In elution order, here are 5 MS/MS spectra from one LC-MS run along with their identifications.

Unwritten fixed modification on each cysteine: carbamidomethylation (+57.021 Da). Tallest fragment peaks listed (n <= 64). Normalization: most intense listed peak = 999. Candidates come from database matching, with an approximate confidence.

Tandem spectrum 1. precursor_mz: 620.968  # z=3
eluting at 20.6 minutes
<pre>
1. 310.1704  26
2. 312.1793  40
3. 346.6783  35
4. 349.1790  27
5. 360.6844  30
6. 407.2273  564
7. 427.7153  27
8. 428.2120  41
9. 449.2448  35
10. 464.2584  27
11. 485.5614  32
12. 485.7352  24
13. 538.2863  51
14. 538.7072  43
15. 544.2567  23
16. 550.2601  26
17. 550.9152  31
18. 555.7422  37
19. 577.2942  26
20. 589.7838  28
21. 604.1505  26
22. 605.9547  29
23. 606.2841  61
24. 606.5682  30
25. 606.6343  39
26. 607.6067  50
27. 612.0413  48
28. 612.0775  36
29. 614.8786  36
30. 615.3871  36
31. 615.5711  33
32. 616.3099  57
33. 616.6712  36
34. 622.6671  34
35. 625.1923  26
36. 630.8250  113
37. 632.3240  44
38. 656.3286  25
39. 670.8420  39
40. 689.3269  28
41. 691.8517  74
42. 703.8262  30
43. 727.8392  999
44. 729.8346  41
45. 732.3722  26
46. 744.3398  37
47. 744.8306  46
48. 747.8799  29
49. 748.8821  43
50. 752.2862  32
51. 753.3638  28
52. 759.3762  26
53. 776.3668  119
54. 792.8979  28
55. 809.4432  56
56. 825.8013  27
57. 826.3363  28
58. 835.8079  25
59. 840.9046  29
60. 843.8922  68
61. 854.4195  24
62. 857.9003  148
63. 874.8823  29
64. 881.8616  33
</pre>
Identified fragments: 407.2273 -> y_3 +PYK, 630.8250 -> y_11 2+, 727.8392 -> b_13 2+, 776.3668 -> b_14 2+ +P, 857.9003 -> b_15 2+ +Y, 544.2567 -> y_10-NH3 2+, 744.3398 -> y_13-NH3 2+
Candidate peptides:
1) GWLEDRRPASNGDPYK (good)

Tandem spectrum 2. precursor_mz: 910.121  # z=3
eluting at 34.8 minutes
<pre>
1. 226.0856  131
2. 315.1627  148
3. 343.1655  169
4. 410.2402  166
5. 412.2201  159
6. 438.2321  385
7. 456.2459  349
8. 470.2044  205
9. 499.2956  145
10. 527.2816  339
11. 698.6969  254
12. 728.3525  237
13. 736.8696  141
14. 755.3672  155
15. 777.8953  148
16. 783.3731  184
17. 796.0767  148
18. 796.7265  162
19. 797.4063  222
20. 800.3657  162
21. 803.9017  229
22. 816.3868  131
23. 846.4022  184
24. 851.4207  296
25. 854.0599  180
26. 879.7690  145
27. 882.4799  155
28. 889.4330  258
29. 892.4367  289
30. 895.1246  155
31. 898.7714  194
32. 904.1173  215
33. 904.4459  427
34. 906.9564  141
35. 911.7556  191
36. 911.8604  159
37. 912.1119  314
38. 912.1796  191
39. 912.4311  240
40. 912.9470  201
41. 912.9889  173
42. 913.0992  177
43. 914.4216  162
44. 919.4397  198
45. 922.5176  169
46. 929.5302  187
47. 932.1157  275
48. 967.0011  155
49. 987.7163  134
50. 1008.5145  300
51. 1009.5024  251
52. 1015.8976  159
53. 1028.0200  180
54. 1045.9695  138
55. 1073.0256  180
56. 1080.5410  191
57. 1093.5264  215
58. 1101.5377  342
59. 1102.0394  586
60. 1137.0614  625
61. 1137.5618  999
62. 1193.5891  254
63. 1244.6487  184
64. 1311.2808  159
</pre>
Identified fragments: 736.8696 -> y_14 2+, 851.4207 -> y_16 2+ +TQ, 1008.5145 -> y_20 2+, 1073.0256 -> y_21 2+ +E, 1101.5377 -> y_22 2+ +G, 1137.0614 -> y_23 2+ +A, 1193.5891 -> y_24 2+ +I, 343.1655 -> b_3 +ENV, 456.2459 -> b_4 +I, 527.2816 -> b_5 +A, 800.3657 -> b_8 +GES, 914.4216 -> b_10 +GG, 1028.0200 -> b_21 2+, 728.3525 -> y_14-NH3 2+, 226.0856 -> b_2-H2O, 438.2321 -> b_4-H2O, 1009.5024 -> b_11-H2O, 919.4397 -> b_19-NH3 2+, 315.1627 -> a_3, 904.1173 -> parent-H2O 3+, 904.4459 -> parent-NH3 3+, 1102.0394 -> y_22 2+ iso1, 1137.5618 -> y_23 2+ iso1
Candidate peptides:
1) ENVIAGESGGITQHIGAYGVTLDNGQK (good)

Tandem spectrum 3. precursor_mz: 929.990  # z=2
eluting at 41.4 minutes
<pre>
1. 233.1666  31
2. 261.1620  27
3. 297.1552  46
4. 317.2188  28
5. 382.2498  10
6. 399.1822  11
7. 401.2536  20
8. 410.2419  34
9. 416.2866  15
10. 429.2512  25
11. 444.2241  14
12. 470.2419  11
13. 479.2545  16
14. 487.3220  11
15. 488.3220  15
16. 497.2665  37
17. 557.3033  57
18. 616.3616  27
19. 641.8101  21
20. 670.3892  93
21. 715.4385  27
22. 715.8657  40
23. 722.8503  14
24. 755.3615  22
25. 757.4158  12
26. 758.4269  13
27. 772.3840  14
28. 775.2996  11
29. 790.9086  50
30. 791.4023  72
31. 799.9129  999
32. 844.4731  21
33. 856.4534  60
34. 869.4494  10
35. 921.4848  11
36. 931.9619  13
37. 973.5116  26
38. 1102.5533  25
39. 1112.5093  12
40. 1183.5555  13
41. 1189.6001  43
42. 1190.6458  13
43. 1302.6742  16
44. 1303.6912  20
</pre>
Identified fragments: 317.2188 -> y_3 +VAK, 416.2866 -> y_4 +V, 487.3220 -> y_5 +A, 616.3616 -> y_6 +E, 715.4385 -> y_7 +V, 844.4731 -> y_8 +E, 973.5116 -> y_9 +E, 1102.5533 -> y_10 +E, 1189.6001 -> y_11 +S, 1302.6742 -> y_12 +L, 715.8657 -> y_13 2+ +Q, 799.9129 -> y_15 2+ +PA, 856.4534 -> y_16 2+ +L, 261.1620 -> b_2 +FL, 429.2512 -> b_4 +PA, 557.3033 -> b_5 +Q, 670.3892 -> b_6 +L, 757.4158 -> b_7 +S, 790.9086 -> y_15-H2O 2+, 791.4023 -> y_15-NH3 2+, 869.4494 -> b_8-NH3, 233.1666 -> a_2, 401.2536 -> a_4, 921.4848 -> parent-NH3 2+, 297.1552 -> int(PAQ), 497.2665 -> int(PAQLS)
Candidate peptides:
1) FLPAQLSEEEVEAVVAK (firm)

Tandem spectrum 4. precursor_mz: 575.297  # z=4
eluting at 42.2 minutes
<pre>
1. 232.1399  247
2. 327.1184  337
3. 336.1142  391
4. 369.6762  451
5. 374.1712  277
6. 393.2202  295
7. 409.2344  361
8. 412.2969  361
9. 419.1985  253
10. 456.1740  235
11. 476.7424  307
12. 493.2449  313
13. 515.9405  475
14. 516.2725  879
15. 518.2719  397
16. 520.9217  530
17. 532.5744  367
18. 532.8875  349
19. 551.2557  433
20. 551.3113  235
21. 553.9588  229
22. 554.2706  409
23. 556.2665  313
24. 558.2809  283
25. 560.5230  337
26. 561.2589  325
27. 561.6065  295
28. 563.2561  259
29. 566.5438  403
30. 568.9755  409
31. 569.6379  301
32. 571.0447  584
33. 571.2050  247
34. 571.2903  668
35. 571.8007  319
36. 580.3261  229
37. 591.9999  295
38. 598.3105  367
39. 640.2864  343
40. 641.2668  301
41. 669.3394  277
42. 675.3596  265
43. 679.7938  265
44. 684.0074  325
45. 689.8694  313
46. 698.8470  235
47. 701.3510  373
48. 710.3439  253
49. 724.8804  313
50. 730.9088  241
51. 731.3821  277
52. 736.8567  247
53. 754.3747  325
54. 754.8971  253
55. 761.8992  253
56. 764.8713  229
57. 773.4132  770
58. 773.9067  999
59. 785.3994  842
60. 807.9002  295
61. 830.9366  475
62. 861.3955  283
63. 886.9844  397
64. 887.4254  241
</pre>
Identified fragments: 232.1399 -> y_2 +GR, 785.3994 -> y_7, 518.2719 -> y_9 2+ +HI, 724.8804 -> y_12 2+ +NWL, 773.4132 -> y_13 2+ +P, 515.9405 -> y_13 3+, 456.1740 -> b_4, 640.2864 -> b_6 +AL, 571.0447 -> parent-NH3 4+, 516.2725 -> y_13 3+ iso1, 571.2903 -> parent-NH3 4+ iso1
Candidate peptides:
1) DPENALLPNWLHIPVGYHGR (good)

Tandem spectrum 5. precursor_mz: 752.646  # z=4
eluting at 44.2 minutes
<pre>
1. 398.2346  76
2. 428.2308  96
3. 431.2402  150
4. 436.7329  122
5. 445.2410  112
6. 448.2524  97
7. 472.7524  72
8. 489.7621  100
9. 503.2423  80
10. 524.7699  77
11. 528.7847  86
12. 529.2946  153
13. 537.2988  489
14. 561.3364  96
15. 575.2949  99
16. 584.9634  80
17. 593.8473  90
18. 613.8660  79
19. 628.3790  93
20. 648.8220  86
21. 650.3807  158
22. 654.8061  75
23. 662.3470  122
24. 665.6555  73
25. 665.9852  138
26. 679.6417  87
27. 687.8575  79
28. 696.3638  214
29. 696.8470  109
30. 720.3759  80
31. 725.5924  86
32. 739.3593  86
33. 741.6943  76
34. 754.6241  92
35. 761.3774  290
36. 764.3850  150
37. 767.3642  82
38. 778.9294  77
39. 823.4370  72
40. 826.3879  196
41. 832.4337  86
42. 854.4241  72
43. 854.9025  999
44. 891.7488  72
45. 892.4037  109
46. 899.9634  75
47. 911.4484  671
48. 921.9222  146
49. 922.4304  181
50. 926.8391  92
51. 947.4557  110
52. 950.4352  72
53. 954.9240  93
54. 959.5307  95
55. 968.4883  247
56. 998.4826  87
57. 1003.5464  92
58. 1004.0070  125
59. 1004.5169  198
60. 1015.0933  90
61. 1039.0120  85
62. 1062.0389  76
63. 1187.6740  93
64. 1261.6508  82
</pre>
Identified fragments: 448.2524 -> y_4, 561.3364 -> y_5 +L, 575.2949 -> y_10 2+, 696.3638 -> y_12 2+ +EL, 826.3879 -> y_14 2+ +ME, 854.9025 -> y_15 2+ +G, 911.4484 -> y_16 2+ +L, 445.2410 -> b_7 2+, 537.2988 -> b_9 2+ +IA, 593.8473 -> b_10 2+ +I, 650.3807 -> b_11 2+ +L, 436.7329 -> b_7-NH3 2+, 528.7847 -> b_9-NH3 2+
Candidate peptides:
1) YKQLQDIIAILGMEELSEEDKLSVSR (good)

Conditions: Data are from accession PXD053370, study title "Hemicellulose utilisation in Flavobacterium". The sample was prepared from Flavobacterium sp. F52. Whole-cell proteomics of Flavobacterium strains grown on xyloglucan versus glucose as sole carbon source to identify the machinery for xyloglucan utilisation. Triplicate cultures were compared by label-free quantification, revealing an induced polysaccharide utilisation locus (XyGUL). Recorded for this sample: material: whole cells; medium: minimal A medium with glucose. Cleaved with trypsin. Mass spectrometer used: Orbitrap Fusion.